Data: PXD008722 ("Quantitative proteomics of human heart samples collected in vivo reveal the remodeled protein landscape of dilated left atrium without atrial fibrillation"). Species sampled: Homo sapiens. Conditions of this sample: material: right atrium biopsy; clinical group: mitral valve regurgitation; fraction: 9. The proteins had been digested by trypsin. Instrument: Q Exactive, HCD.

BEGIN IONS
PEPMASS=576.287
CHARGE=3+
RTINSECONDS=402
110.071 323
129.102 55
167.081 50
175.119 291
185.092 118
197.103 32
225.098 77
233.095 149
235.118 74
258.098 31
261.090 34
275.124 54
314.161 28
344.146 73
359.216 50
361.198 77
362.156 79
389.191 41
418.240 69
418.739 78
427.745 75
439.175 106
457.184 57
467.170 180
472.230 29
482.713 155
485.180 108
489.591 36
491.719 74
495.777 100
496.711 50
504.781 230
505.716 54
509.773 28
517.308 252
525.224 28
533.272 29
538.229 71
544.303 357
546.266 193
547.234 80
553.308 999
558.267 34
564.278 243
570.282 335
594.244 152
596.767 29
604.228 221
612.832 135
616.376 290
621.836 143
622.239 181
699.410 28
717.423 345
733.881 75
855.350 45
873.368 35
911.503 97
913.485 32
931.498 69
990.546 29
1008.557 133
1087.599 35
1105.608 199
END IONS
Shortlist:
- EMSHHPPGHTVVKDR | very high, 99%
PTMs: none | Matched intensity: 82% | Bond coverage: 12 of 14 | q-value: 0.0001 | Species: Homo sapiens | Residues the ladder does not order: S3-H4, K13-D14
Fragment matches:
110.071	Imm-H
175.119	y1+
197.103	internal-SH-CO
225.098	internal-SH
233.095	a2+
235.118	internal-HP
261.090	b2+
275.124	internal-HH
344.146	internal-SHH-H2O
359.216	y6++
362.156	internal-SHH
389.191	internal-HPPG
418.240	y3+
418.739	y7-H2O++
427.745	y7++
457.184	a4+
467.170	b4-H2O+
485.180	b4+
489.591	y13+++
495.777	y9-H2O++
496.711	b9-H2O++
504.781	y9++
505.716	b9++
517.308	y4+
533.272	y14+++
544.303	y10-H2O++
547.234	b10-H2O++
553.308	y10++
570.282	p-H2O+++
594.244	a5+
596.767	b11-H2O++
604.228	b5-H2O+
612.832	y11-H2O++
616.376	y5+
621.836	y11++
622.239	b5+
699.410	y6-H2O+
717.423	y6+
733.881	y13++
855.350	b8-H2O+
873.368	b8+
911.503	y8+
990.546	y9-H2O+
1008.557	y9+
1087.599	y10-H2O+
1105.608	y10+